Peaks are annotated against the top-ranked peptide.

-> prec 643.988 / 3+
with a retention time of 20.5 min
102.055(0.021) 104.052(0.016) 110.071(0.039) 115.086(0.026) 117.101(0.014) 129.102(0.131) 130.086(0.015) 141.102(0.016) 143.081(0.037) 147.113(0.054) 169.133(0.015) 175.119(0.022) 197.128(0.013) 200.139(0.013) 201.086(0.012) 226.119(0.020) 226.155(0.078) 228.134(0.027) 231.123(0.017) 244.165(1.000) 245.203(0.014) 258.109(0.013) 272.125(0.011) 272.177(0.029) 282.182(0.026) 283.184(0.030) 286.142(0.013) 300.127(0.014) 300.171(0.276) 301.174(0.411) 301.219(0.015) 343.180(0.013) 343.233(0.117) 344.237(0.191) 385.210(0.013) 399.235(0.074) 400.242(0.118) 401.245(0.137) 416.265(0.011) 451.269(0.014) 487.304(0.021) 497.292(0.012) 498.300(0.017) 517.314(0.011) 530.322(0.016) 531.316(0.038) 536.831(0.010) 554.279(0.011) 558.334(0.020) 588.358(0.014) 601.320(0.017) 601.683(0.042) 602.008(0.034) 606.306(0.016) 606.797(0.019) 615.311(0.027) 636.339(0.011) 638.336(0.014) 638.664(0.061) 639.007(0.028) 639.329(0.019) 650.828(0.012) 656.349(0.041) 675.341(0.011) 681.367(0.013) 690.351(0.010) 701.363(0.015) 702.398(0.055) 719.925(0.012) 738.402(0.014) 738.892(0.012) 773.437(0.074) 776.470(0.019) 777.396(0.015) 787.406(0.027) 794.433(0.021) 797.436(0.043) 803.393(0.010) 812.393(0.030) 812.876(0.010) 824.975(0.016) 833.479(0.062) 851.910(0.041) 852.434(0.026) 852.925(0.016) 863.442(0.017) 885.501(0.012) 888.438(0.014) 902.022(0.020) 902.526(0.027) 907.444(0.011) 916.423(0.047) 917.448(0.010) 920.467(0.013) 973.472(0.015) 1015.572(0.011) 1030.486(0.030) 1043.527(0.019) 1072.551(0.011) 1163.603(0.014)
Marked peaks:
y1: 175.12
y4: 416.27
y5: 487.30
y6: 558.33
y13: 1163.60
y14 2+: 650.83
y15 2+: 701.36
y18 2+: 851.91
b2: 228.13
y3-NH3: 300.17
y4-NH3: 399.24
b9-H2O: 907.44
a2: 200.14
immonium H: 110.07
Possible peptides:
1. VQDVSTHGTGCSLSAAVAAR, 0.90
Modified residues: none
Elemental formula: C78H132N26O29S
Monoisotopic mass: 1928.9374 Da
Protein match: hydroxymethylpyrimidine kinase (Amuc_0223, B2UMB7)
Protein positions: 198-217
Organism: Akkermansia muciniphila
Order not shown by the fragments: V1-Q2, D3-S5, G8-S14, V17-A19

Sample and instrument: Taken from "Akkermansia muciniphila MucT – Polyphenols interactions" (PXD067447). The sample originates from Akkermansia muciniphila ATCC BAA-835. Protease for the digest: trypsin. Acquisition details: instrument Orbitrap Exploris 480, fragmentation HCD.